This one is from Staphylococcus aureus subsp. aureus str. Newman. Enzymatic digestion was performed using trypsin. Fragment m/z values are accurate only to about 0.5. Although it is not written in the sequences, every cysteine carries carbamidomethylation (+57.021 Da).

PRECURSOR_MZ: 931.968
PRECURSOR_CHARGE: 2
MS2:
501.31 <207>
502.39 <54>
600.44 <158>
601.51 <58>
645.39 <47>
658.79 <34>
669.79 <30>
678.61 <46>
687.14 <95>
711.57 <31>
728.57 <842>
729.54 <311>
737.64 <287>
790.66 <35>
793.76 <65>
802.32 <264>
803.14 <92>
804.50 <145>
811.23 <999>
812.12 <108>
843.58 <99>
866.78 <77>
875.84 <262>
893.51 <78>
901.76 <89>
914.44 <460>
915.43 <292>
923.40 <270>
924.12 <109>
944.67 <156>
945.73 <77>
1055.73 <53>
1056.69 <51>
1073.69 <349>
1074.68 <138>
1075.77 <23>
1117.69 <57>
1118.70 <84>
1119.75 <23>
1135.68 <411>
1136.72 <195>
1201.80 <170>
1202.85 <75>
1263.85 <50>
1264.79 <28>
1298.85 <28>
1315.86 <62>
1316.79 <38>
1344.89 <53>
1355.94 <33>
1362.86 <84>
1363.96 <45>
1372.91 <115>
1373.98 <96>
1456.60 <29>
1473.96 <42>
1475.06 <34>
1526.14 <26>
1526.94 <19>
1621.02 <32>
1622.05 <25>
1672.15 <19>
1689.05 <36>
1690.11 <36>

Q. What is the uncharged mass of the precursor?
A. 1861.921 Da = 2 × (m/z − 1.00728).

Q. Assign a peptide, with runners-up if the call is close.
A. IEFTGNKETDKVYYR
How sure: high, 99%

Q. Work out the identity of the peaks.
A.
m/z 501.31: y3
m/z 502.39: y3 isotope
m/z 600.44: y4
m/z 645.39: b6-NH3
m/z 687.14: y11^2
m/z 711.57: y5-NH3
m/z 728.57: y5
m/z 729.54: y5 isotope
m/z 737.64: y12^2
m/z 790.66: b7
m/z 811.23: y13^2
m/z 843.58: y6
m/z 875.84: y14^2
m/z 923.40: prec-H2O^2
m/z 944.67: y7
m/z 945.73: y7 isotope
m/z 1055.73: y8-H2O
m/z 1073.69: y8
m/z 1074.68: y8 isotope
m/z 1117.69: b10-H2O
m/z 1118.70: b10-NH3
m/z 1119.75: b10-NH3 isotope
m/z 1135.68: b10
m/z 1136.72: b10 isotope
m/z 1201.80: y9
m/z 1202.85: y9 isotope
m/z 1263.85: b11
m/z 1264.79: b11 isotope
m/z 1298.85: y10-NH3
m/z 1315.86: y10
m/z 1316.79: y10 isotope
m/z 1344.89: b12-H2O
m/z 1362.86: b12
m/z 1363.96: b12 isotope
m/z 1372.91: y11
m/z 1373.98: y11 isotope
m/z 1473.96: y12
m/z 1475.06: y12 isotope
m/z 1621.02: y13
m/z 1622.05: y13 isotope
m/z 1689.05: b14
m/z 1690.11: b14 isotope